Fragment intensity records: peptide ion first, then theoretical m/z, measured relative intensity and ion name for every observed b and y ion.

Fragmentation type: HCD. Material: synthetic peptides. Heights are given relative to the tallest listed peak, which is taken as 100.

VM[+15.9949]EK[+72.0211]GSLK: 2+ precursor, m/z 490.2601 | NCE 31
	"147.113","31" [y1]
	"247.111","26" [b2]
	"260.197","5" [y2]
	"288.639","1" [b4(2+)]
	"302.687","1" [y5(2+)]
	"317.149","1" [b5(2+)]
	"347.229","5" [y3]
	"367.208","1" [y6(2+)]
	"376.154","6" [b3]
	"404.250","28" [y4]
	"440.726","31" [y7(2+)]
	"576.270","1" [b4]
	"604.366","24" [y5]
	"633.291","5" [b5]
	"720.323","2" [b6]
	"733.409","100" [y6]
	"833.407","2" [b7]
	"880.444","51" [y7]

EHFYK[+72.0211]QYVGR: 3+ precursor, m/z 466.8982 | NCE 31
	"166.108","3" [y3(2+)]
	"175.119","66" [y1]
	"232.140","67" [y2]
	"247.640","7" [y4(2+)]
	"267.109","50" [b2]
	"289.124","1" [b4(2+)]
	"331.209","97" [y3]
	"389.182","16" [b5(2+)]
	"411.727","1" [y6(2+)]
	"414.177","69" [b3]
	"453.211","6" [b6(2+)]
	"493.259","1" [y7(2+)]
	"494.272","100" [y4]
	"577.241","36" [b4]
	"622.331","37" [y5]
	"635.322","1" [y9(2+)]
	"777.357","23" [b5]
	"822.447","3" [y6]
	"905.415","13" [b6]

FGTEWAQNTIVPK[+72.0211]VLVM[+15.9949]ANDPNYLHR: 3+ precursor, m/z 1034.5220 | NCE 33
	"175.119","27" [y1]
	"205.097","5" [b2]
	"306.145","6" [b3]
	"312.178","13" [y2]
	"400.214","3" [y6(2+)]
	"425.262","9" [y3]
	"435.187","5" [b4]
	"588.325","5" [y4]
	"692.304","7" [b6]
	"799.421","100" [y6]
	"820.362","6" [b7]
	"914.448","7" [y7]
	"927.980","14" [y15(2+)]
	"977.514","5" [y16(2+)]
	"1028.491","15" [y8]
	"1034.056","5" [y17(2+)]
	"1099.528","20" [y9]
	"1148.537","5" [b10]
	"1246.563","22" [y10]
	"1344.658","4" [b12]
	"1345.632","12" [y11]
	"1395.694","5" [b24(2+)]
	"1458.716","12" [y12]
	"1557.784","6" [y13]
	"1854.953","11" [y15]

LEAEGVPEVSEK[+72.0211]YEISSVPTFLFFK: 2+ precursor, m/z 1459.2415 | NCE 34
	"147.113","7" [y1]
	"243.134","21" [b2]
	"294.181","13" [y2]
	"314.171","19" [b3]
	"441.250","20" [y3]
	"443.214","4" [b4]
	"500.235","5" [b5]
	"554.334","11" [y4]
	"599.304","8" [b6]
	"701.402","12" [y5]
	"899.503","100" [y7]
	"998.571","6" [y8]
	"1085.603","8" [y9]
	"1172.635","22" [y10]
	"1285.719","9" [y11]
	"1414.762","9" [y12]
	"1577.825","7" [y13]

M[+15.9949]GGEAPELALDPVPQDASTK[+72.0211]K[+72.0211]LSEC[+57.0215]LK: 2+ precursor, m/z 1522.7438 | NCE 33
	"205.064","36" [b2]
	"391.128","62" [b4]
	"462.165","100" [b5]
	"872.382","67" [b9]

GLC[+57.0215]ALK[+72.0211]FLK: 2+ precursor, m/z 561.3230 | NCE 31
	"147.113","72" [y1]
	"171.113","45" [b2]
	"260.197","17" [y2]
	"331.143","10" [b3]
	"360.736","4" [y5(2+)]
	"402.181","19" [b4]
	"407.265","51" [y3]
	"607.381","57" [y4]
	"715.381","2" [b6]
	"720.465","86" [y5]
	"791.503","100" [y6]
	"862.449","4" [b7]
	"1064.617","2" [y8]

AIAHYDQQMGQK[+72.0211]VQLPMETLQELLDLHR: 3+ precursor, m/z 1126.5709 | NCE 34
	"175.119","26" [y1]
	"185.128","6" [b2]
	"312.178","11" [y2]
	"393.224","10" [b4]
	"425.262","37" [y3]
	"464.220","4" [b8(2+)]
	"540.289","19" [y4]
	"556.288","8" [b5]
	"653.373","11" [y5]
	"671.315","10" [b6]
	"722.338","34" [b12(2+)]
	"766.457","17" [y6]
	"797.917","15" [y13(2+)]
	"799.373","11" [b7]
	"835.901","4" [b14(2+)]
	"854.459","5" [y14(2+)]
	"892.443","4" [b15(2+)]
	"895.500","17" [y7]
	"927.432","27" [b8]
	"1023.558","26" [y8]
	"1058.472","21" [b9]
	"1115.494","14" [b10]
	"1136.642","15" [y9]
	"1237.690","17" [y10]
	"1243.552","48" [b11]
	"1366.733","14" [y11]
	"1443.669","15" [b12]
	"1497.773","12" [y12]
	"1542.737","14" [b13]
	"1594.826","100" [y13]
	"1670.796","5" [b14]
	"1707.910","13" [y14]
	"1783.880","9" [b15]
	"1835.968","7" [y15]
	"1935.037","5" [y16]

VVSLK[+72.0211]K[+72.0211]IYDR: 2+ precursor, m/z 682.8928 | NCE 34
	"175.119","43" [y1]
	"199.144","25" [b2]
	"286.176","11" [b3]
	"290.146","7" [y2]
	"300.192","8" [b5(2+)]
	"453.209","24" [y3]
	"483.766","12" [y6(2+)]
	"540.308","3" [y7(2+)]
	"566.293","23" [y4]
	"766.409","52" [y5]
	"966.525","57" [y6]
	"1079.609","20" [y7]
	"1166.642","100" [y8]
	"1265.710","6" [y9]

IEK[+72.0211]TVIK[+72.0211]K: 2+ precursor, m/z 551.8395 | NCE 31
	"147.113","62" [y1]
	"243.134","59" [b2]
	"322.187","18" [b5(2+)]
	"347.229","85" [y2]
	"430.776","23" [y6(2+)]
	"443.250","34" [b3]
	"460.313","48" [y3]
	"495.298","19" [y7(2+)]
	"544.298","8" [b4]
	"559.381","48" [y4]
	"643.366","13" [b5]
	"660.429","73" [y5]
	"756.450","1" [b6]
	"860.545","100" [y6]
	"956.566","1" [b7]
	"989.588","42" [y7]

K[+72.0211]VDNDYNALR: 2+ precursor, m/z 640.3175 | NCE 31
	"175.119","33" [y1]
	"288.203","7" [y2]
	"300.192","25" [b2]
	"359.240","8" [y3]
	"415.219","7" [b3]
	"461.201","1" [b7(2+)]
	"473.283","6" [y4]
	"529.262","3" [b4]
	"636.346","23" [y5]
	"644.289","3" [b5]
	"751.373","8" [y6]
	"865.416","31" [y7]
	"980.443","100" [y8]
	"1079.512","15" [y9]

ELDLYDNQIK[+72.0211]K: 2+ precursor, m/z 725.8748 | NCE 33
	"147.113","27" [y1]
	"243.134","14" [b2]
	"347.229","77" [y2]
	"358.161","39" [b3]
	"460.313","28" [y3]
	"471.245","2" [b4]
	"490.756","2" [y7(2+)]
	"588.372","8" [y4]
	"702.414","36" [y5]
	"817.441","77" [y6]
	"863.378","2" [b7]
	"980.505","100" [y7]
	"1093.589","26" [y8]
	"1208.616","51" [y9]

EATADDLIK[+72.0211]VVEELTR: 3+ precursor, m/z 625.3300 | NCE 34
	"175.119","13" [y1]
	"201.087","5" [b2]
	"276.167","12" [y2]
	"373.172","2" [b4]
	"373.706","2" [y6(2+)]
	"389.251","15" [y3]
	"488.199","2" [b5]
	"518.293","34" [y4]
	"523.298","4" [y8(2+)]
	"603.226","8" [b6]
	"647.336","63" [y5]
	"716.310","13" [b7]
	"746.404","100" [y6]
	"829.394","8" [b8]
	"845.473","86" [y7]
	"1029.510","2" [b9]
	"1045.589","51" [y8]
	"1158.673","7" [y9]

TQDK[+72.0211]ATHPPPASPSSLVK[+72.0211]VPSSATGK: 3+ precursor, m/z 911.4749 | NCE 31
	"147.113","10" [y1]
	"204.134","4" [y2]
	"230.114","9" [b2]
	"273.132","1" [b4(2+)]
	"305.182","5" [y3]
	"324.172","5" [y7(2+)]
	"463.251","1" [y5]
	"476.230","1" [b8(2+)]
	"523.298","9" [y10(2+)]
	"524.757","2" [b9(2+)]
	"608.801","6" [b11(2+)]
	"647.336","100" [y7]
	"652.318","3" [b12(2+)]
	"715.398","10" [y14(2+)]
	"717.341","1" [b6]
	"744.360","10" [b14(2+)]
	"746.404","53" [y8]
	"787.876","1" [b15(2+)]
	"794.433","1" [y16(2+)]
	"854.400","6" [b7]
	"891.486","9" [y18(2+)]
	"893.952","7" [b17(2+)]
	"940.012","12" [y19(2+)]
	"946.520","34" [y9]
	"951.453","2" [b8]
	"1045.589","27" [y10]
	"1048.506","4" [b9]
	"1158.673","2" [y11]
	"1194.642","1" [y23(2+)]
	"1216.596","8" [b11]
	"1245.705","4" [y12]
	"1303.628","12" [b12]
	"1332.737","5" [y13]
	"1487.713","1" [b14]
	"1687.829","1" [b16]
	"1786.897","2" [b17]

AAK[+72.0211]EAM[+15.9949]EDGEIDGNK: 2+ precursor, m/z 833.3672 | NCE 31
	"143.081","16" [b2]
	"147.113","64" [y1]
	"261.156","60" [y2]
	"318.177","55" [y3]
	"343.198","100" [b3]
	"433.204","38" [y4]
	"472.240","12" [b4]
	"543.277","2" [b5]
	"546.288","24" [y5]
	"675.331","17" [y6]
	"690.313","8" [b6]
	"703.293","5" [b13(2+)]
	"732.352","5" [y7]
	"819.355","5" [b7]
	"847.379","35" [y8]
	"976.422","33" [y9]
	"1123.457","14" [y10]
	"1194.494","12" [y11]
	"1405.579","7" [b13]